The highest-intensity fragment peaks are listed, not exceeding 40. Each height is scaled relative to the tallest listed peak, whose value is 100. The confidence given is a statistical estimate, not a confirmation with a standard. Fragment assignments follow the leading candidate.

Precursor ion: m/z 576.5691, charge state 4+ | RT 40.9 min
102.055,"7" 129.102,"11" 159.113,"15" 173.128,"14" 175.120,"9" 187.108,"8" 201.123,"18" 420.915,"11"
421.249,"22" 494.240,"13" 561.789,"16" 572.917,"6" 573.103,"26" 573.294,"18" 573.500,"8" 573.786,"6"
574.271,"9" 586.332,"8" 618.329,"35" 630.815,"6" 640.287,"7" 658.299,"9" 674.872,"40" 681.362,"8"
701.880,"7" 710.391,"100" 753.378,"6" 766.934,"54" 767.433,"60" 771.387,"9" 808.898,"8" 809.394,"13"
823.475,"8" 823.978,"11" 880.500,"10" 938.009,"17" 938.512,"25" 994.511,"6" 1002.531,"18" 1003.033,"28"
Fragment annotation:
175.12: y1
494.24: y4
994.51: y8
561.79: y9 2+
618.33: y10 2+
674.87: y11 2+
710.39: y12 2+
766.93: y13 2+
823.48: y14 2+
880.50: y15 2+
938.01: y16 2+
1002.53: y17 2+
201.12: b2
658.30: b6
771.39: b7
701.88: y12-NH3 2+
753.38: b7-H2O
173.13: a2
159.11: int(SV-CO)
187.11: int(SV)
102.06: immonium E
767.43: y13 2+ isotope
823.98: y14 2+ isotope
938.51: y16 2+ isotope
1003.03: y17 2+ isotope
Assignment: LSVEDNLLAILQTRKDMTSR - 99%
Molecular formula: C97H171N29O33S
Backbone bonds with an ion: 13 of 19
From protein: ABC transporter related (Amuc_0679, B2UPY1)
Position in protein: 99-118
Protein's organism: Akkermansia muciniphila

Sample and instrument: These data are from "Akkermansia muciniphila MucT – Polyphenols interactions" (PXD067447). The material is from Akkermansia muciniphila ATCC BAA-835. Sample details: strain: MucT (ATCC BAA-835); material: cells; medium: basal medium; treatment: vehicle control; time: 12 h. Cleavage enzyme: trypsin. MS2 spectra: HCD, acquired on Orbitrap Exploris 480.